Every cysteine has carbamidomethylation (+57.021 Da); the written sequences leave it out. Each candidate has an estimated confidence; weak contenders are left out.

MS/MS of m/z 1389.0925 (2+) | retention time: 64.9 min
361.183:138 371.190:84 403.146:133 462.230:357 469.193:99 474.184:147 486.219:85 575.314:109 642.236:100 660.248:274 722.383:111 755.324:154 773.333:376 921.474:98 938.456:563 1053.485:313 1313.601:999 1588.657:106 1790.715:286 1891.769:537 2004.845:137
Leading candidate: TDADAADLITSDCDPYDSEFITGER 0.99
Mods: only the fixed ones; Molecular formula: C115H173N29O49S; Calculated monoisotopic mass: 2776.1658 Da; Backbone bonds with an ion: 14 of 24; Organism: Escherichia coli; Observed mass: 2776.170 Da; Residues whose order the peaks leave open: T1-D4, A6-D7, S11-D12, C13-D14, P15-Y16, S18-E19, G23-R25
Peak assignments:
361.183	y3
371.190	int. AADL
403.146	b4
462.230	y4
474.184	b5
575.314	y5
642.236	b7-18
660.248	b7
722.383	y6
755.324	b8-18
773.333	b8
938.456	y8
1053.485	y9
1313.601	y11
1588.657	y13
1790.715	y15
1891.769	y16
2004.845	y17

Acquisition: In terms of species, the sample is from Escherichia coli. Digestion protease: trypsin. These spectra were measured on Q Exactive.